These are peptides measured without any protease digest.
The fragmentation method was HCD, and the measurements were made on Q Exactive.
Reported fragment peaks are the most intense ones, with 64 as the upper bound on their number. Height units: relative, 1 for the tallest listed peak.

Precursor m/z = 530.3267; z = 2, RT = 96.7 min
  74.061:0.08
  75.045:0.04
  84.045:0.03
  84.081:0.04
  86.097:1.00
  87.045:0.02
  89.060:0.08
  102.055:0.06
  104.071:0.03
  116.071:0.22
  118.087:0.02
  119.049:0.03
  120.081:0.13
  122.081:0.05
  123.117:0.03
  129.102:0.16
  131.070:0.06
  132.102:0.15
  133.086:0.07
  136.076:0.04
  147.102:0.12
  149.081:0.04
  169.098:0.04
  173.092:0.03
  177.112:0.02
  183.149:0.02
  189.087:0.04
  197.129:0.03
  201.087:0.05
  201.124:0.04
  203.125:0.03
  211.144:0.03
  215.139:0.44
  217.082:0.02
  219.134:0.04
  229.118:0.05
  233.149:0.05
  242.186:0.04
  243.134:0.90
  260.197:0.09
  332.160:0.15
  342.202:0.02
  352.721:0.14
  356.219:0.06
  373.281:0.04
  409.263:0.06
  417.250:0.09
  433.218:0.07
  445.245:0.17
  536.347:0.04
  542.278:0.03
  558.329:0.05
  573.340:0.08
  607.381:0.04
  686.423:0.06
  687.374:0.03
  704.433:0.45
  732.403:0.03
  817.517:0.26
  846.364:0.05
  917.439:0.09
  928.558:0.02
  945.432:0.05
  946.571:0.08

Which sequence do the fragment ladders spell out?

With a charge of 2+, the precursor at m/z 530.3267 amounts to 1058.639 Da as a neutral molecule.

y series, C-terminal residue first, counted from water plus a proton (19.018):
y1 132.102: +113.084 = L/I
y2 260.197: +128.095 = K
y3 373.281: +113.084 = L/I
y4 536.347: +163.066 = Y
y5 607.381: +71.034 = A
y6 704.433: +97.052 = P
y7 817.517: +113.084 = L/I
Last y -> MH+ (whole peptide): 242.13 = a gap, perhaps E + L/I, or K + N

From a start of one proton (1.007), the b ions read from the N-terminal end:
b2 243.134: +242.127 = a gap, perhaps E + L/I, or K + N
b3 356.219: +113.085 = L/I
b ion 687.374: +331.155 = unidentified residues
b ion 928.558: +241.184 = a gap, perhaps K + L/I
MH+ less water exceeds the last b ion by 113.08, corresponding to L/I

Partial sequence: (242.127 Da)LPAYLKL. L stands for leucine or isoleucine, which have the same mass.

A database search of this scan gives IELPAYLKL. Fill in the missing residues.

- IE: calculated 242.127, observed 242.127
Its calculated mass is 1058.638 Da, and the precursor gives 1058.639.

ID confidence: secure, 99%
Interpreted peaks: 84.045 = immonium E-H2O, 84.081 = immonium K-NH3, 86.097 = immonium L/I, 102.055 = immonium E, 132.102 = y1, 136.076 = immonium Y, 169.098 = int(PA), 183.149 = int(LP-CO), 211.144 = int(LP), 215.139 = a2, 242.186 = y2-H2O, 243.134 = b2, 260.197 = y2, 332.160 = int(PAY), 352.721 = y6++, 356.219 = b3, 373.281 = y3, 409.263 = y7++, 445.245 = int(LPAY), 536.347 = y4, 573.340 = int(PAYLK), 607.381 = y5, 687.374 = b6, 704.433 = y6, 817.517 = y7, 928.558 = b8